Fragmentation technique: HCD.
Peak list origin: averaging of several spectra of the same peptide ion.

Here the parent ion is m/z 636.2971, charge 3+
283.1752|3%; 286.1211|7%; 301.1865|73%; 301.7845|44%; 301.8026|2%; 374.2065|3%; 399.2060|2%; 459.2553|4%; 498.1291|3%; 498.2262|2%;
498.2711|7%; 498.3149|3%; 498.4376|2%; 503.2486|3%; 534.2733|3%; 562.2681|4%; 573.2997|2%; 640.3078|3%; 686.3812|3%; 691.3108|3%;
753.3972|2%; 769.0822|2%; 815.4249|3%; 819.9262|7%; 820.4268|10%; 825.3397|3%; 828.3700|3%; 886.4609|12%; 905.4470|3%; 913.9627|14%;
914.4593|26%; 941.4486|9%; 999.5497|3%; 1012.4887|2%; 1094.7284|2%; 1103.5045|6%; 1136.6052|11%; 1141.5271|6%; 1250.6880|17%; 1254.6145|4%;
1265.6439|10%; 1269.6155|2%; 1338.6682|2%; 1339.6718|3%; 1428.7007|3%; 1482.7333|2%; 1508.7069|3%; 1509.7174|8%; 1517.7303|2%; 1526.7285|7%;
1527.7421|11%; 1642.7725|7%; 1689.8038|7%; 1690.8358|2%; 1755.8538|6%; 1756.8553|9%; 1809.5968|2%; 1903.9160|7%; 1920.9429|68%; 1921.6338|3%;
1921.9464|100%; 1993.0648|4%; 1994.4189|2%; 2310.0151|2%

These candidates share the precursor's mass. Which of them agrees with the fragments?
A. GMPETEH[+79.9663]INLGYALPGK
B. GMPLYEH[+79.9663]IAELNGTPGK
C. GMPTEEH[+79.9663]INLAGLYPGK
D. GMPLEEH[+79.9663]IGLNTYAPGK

GMPLYEH[+79.9663]IAELNGTPGK (B).

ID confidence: firm, 99%
Fragment matches: 283.1752 = y3-H2O+, 286.1211 = b3+, 301.1865 = y3+, 399.2060 = b4+, 459.2553 = y5+, 534.2733 = a5+, 562.2681 = b5+, 573.2997 = y6+, 686.3812 = y7+, 691.3108 = b6+, 815.4249 = y8+, 886.4609 = y9+, 999.5497 = y10+